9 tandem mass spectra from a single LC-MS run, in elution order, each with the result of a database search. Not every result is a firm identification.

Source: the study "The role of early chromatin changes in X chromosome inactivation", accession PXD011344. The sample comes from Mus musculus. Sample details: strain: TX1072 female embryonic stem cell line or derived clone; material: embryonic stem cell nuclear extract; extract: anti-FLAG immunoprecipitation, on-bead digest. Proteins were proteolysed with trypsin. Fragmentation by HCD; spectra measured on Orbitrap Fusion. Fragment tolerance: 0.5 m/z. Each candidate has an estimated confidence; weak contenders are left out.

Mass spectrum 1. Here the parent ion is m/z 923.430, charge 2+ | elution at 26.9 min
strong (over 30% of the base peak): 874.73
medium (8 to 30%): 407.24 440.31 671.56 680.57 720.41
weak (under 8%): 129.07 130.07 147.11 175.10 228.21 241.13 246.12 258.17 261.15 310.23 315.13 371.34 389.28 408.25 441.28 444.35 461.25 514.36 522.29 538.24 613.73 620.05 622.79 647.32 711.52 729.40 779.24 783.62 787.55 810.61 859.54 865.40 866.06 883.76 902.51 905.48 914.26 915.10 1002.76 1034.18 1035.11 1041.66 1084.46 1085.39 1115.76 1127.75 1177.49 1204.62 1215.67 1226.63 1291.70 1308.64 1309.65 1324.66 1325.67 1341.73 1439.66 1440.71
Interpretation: TRLS[Phospho]PPRASYDDPYK, probability 0.98
Formula: C78H121N22O28P; Calculated monoisotopic mass: 1844.8458 Da; Intensity explained: 57%; Bond coverage: 5 of 14; From protein: RNA-binding protein 14 (Rbm14, Q8C2Q3); Residues: 579-593
Peak annotations: y1-H2O 129.07 | y1 147.11 | y2 310.23 | y3 407.24 | y3 isotope 408.25 | b4-H3PO4 440.31 | b4-H3PO4 isotope 441.28 | y4 522.29 | b12-H3PO4++ 671.56 | precursor-H3PO4++ 874.73 | b11-H3PO4 1226.63 | y11 1308.64 | y11 isotope 1309.65 | b11 1324.66 | b11 isotope 1325.67 | b12-H3PO4 1341.73 | b12 1439.66 | b12 isotope 1440.71

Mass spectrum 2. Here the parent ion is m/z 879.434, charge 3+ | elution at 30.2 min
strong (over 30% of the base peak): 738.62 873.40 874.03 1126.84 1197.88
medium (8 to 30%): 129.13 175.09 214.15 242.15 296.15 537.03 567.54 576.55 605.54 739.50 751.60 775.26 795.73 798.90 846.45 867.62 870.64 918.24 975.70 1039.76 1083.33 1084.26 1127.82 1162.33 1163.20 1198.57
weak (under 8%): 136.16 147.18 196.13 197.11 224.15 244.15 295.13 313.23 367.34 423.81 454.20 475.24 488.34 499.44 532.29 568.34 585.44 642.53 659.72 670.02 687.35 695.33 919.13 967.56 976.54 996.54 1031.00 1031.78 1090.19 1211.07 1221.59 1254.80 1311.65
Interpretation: QLAASSQDMIDHEHPESTRLTIR isolated at M+1, probability 0.60; else QLAASSQ[Deamidated]DMIDHEHPESTRLTIR, probability 0.25
From protein: Spectrin beta chain (Sptbn2, Q68FG2); Residues: 1646-1668
Peak annotations (top candidate): y1 175.09 | a2 214.15 | b2-H2O 224.15 | b2 242.15 | b3-H2O 295.13 | b3-NH3 296.15 | b3 313.23 | b4-NH3 367.34 | y7++ 423.81 | b5-NH3 454.20 | y8++ 488.34 | y9++ 537.03 | y10++ 605.54 | y11++ 670.02 | y12++ 738.62 | y19+++ 751.60 | y20+++ 775.26 | y13++ 795.73 | y21+++ 798.90 | y7 846.45 | precursor-H2O+++ 873.40 | y15++ 918.24 | y8 or y16++ 975.70 | y17++ 1039.76 | y18++ 1083.33 | y19++ 1126.84 | y20++ 1162.33 | y21++ 1197.88

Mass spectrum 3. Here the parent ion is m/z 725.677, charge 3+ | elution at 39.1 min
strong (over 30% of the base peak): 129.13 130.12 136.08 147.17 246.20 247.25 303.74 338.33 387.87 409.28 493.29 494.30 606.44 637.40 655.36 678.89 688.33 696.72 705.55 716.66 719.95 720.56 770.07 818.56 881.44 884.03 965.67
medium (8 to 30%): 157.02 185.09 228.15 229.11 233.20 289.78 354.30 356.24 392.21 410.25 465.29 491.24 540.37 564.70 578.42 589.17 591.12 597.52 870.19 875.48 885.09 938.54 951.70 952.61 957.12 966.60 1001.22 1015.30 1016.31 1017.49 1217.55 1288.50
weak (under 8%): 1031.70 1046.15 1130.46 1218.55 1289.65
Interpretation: RQAHLCVLASNCD[Dehydrated]EPM[Oxidation]YVK, probability 0.20; else RQAHLCVLASNCDE[Dehydrated]PM[Oxidation]YVK, probability 0.15
Peak annotations (top candidate): a1 or y1-H2O 129.13 | y1-NH3 130.12 | imm. Y 136.08 | y1 147.17 | y2-H2O 228.15 | y2-NH3 229.11 | y2 246.20 | b5++ 303.74 | b3 356.24 | y3 409.28 | y3 isotope 410.25 | a4 or b13+++ 465.29 | b4 493.29 | b4 isotope 494.30 | b10++ 540.37 | a5 578.42 | b11++ 597.52 | b5 606.44 | b13-H2O++ 688.33 | precursor-H2O+++ 719.95 | b16++ 884.03 | b17++ 965.67 | y18-H2O++ 1001.22 | b18++ 1015.30

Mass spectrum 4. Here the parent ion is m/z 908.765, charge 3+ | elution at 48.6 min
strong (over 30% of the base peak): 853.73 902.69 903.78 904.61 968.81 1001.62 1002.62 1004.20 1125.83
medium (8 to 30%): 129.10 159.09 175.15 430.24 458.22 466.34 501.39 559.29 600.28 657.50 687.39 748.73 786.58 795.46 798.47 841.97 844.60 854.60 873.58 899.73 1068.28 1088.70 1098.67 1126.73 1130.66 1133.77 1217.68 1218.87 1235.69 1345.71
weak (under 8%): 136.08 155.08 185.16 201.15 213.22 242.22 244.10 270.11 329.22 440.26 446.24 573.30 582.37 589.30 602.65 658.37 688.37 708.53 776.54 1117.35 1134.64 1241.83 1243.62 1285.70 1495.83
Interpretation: LSSWDQAETPGHTPSLRWDETPGR isolated at M+1, probability 0.85
Formula: C118H175N35O40; Calculated monoisotopic mass: 2722.2736 Da; Intensity explained: 37%; Bond coverage: 12 of 23; From protein: Splicing factor 3B subunit 1 (Sf3b1, Q99NB9); Residues: 215-238
Peak annotations: imm. W 159.09 | y1 175.15 | b2 201.15 | b3-H2O 270.11 | y3 329.22 | y4 430.24 | a4 446.24 | y5 559.29 | b5 589.30 | y11++ 657.50 | y13++ 776.54 | y22+++ 841.97 | y15-H2O++ or b23-H2O+++ 844.60 | y15++ 853.73 | precursor-H2O+++ 902.69 | y17++ 968.81 | y18++ 1004.20 | y19++ 1068.28 | y20++ 1125.83

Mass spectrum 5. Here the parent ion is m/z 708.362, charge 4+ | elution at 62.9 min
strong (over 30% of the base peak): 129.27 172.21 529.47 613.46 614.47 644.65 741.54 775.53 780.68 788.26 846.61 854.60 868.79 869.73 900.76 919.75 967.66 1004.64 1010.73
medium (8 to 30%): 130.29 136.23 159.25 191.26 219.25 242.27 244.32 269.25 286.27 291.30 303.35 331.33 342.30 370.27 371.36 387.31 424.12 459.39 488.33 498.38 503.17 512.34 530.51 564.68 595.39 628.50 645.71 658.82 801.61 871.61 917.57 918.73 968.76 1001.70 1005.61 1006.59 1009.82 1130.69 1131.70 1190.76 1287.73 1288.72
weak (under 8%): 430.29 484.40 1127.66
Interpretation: ISSEM[Oxidation]QSLHSPLQSPWSAAFVPEKR isolated at M+2, probability 0.95
Formula: C125H194N34O39S; Calculated monoisotopic mass: 2827.3963 Da; Intensity explained: 31%; Bond coverage: 10 of 24; From protein: ORC ubiquitin ligase 1 (Obi1, Q8K2Y0); Residues: 671-695
Peak annotations: imm. W 159.25 | y2-NH3 286.27 | y2 303.35 | y7++ 424.12 | y8++ or y12+++ 459.39 | y9++ 503.17 | y4-NH3 512.34 | y4 529.47 | y4 isotope 530.51 | y5 628.50 | y11++ 644.65 | y6 775.53 | y7 846.61 | y16++ 900.76 | y8 917.57 | y9 1004.64 | y9 isotope 1005.61 | y10 1190.76 | y11 1287.73 | y11 isotope 1288.72

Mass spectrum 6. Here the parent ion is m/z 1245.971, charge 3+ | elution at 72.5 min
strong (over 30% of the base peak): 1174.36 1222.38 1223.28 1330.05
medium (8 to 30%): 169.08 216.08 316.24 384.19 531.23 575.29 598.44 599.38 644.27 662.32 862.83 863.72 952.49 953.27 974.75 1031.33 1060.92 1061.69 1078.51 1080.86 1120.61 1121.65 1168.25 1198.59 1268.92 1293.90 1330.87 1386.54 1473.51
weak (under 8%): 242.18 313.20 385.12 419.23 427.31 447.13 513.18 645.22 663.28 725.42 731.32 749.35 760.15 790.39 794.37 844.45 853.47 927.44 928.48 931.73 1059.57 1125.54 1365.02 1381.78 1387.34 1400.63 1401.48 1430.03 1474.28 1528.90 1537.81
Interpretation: SQPAFMQSSLSQPSVVLSGTAIHNFPAVQHQELAK isolated at M+1, probability 0.60; else SQPAFMQSSLSQ[Deamidated]PSVVLSGTAIHNFPAVQHQELAK, probability 0.20
Peak annotations (top candidate): b2 216.08 | b4 384.19 | y7++ 427.31 | b5-H2O 513.18 | b5 531.23 | b6-H2O or y18-H2O+++ 644.27 | b6 662.32 | b6 isotope 663.28 | y6 725.42 | y13++ 760.15 | b7 790.39 | y7 853.47 | y8 952.49 | y18++ 974.75 | y19++ 1031.33 | b10-H2O 1059.57 | y20++ 1080.86 | y10 1120.61 | y10 isotope 1121.65 | y23++ 1222.38 | y25++ 1330.05 | y12 1381.78 | y26++ 1386.54 | y27++ 1430.03 | y28++ 1473.51

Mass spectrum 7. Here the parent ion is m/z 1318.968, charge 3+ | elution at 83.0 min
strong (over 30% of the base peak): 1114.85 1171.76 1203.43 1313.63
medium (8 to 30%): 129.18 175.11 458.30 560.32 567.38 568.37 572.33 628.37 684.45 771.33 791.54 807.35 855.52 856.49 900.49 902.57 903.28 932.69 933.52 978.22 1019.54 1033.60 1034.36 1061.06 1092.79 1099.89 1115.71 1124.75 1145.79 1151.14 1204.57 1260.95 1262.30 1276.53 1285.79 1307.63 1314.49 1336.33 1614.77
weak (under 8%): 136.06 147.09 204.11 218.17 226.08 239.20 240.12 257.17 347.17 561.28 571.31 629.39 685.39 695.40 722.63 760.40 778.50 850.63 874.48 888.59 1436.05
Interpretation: KQNSLLSEGQDYELEEVQHIPQSYFSNMVNVEAK isolated at M+1, probability 0.40; else KQNSLLSEGQDYELEEVQHIPQSYFSNMVN[Deamidated]VEAK, probability 0.20; else KQNSLLSEGQDYELEEVQ[Deamidated]HIPQSYFSNMVNVEAK, probability 0.15; else KQNSLLSEGQ[Deamidated]DYELEEVQHIPQSYFSNMVNVEAK, probability 0.05
Peak annotations (top candidate): b2++ or y1-H2O 129.18 | imm. Y 136.06 | y1 147.09 | y2 218.17 | b2-H2O 239.20 | b2-NH3 240.12 | b2 257.17 | y3 347.17 | b4 458.30 | y5 560.32 | b5 571.31 | b6 684.45 | b6 isotope 685.39 | b7 771.33 | y14++ 807.35 | b8 900.49 | b16++ or y16++ 932.69 | b19++ 1114.85 | b31+++ 1203.43

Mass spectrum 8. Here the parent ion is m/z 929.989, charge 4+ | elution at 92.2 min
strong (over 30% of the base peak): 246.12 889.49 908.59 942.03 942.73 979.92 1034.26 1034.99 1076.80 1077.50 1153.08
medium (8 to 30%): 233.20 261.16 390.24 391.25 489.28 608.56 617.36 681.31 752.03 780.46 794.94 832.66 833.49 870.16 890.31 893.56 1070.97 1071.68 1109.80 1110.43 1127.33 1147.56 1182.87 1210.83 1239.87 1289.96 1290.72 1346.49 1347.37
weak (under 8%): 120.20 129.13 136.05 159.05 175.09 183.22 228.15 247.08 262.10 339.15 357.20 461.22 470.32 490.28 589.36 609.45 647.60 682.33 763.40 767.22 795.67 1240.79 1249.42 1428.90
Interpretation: FLEVQYLTGGLIEPDTPGRVSLDEALQRGTVDAR isolated at M+1, probability 0.98
Formula: C163H263N45O54; Calculated monoisotopic mass: 3714.9217 Da; Intensity explained: 71%; Bond coverage: 17 of 33; From protein: Plectin (Plec, Q9QXS1); Residues: 4531-4564
Peak annotations: imm. Y 136.05 | y1 175.09 | y2-H2O 228.15 | a2 233.20 | y2 246.12 | b2 261.16 | b3 390.24 | b3 isotope 391.25 | a4 461.22 | b4 489.28 | b4 isotope 490.28 | a5 589.36 | y11++ 608.56 | b5 617.36 | y18+++ 647.60 | y19+++ 681.31 | y21+++ 752.03 | b6-NH3 763.40 | b6 780.46 | y22+++ 794.94 | y23+++ 832.66 | y24+++ 870.16 | y25+++ 889.49 | b7 893.56 | y26+++ 908.59 | y27+++ 942.03 | y28+++ 979.92 | y29+++ 1034.26 | b19-H2O++ 1034.99 | y30+++ 1076.80 | y31+++ 1109.80 | y21++ 1127.33 | y32+++ 1153.08 | y22-H2O++ 1182.87

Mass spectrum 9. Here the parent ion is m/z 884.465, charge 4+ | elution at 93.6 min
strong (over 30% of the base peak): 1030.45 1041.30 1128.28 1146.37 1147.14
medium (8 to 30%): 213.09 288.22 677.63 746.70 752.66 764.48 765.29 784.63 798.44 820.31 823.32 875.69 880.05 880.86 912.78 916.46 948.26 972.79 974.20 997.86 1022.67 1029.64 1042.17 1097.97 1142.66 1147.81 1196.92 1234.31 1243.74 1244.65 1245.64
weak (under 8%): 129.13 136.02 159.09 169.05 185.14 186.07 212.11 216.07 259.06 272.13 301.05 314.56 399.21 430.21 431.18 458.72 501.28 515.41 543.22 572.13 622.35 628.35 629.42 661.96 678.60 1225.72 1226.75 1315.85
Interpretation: not identified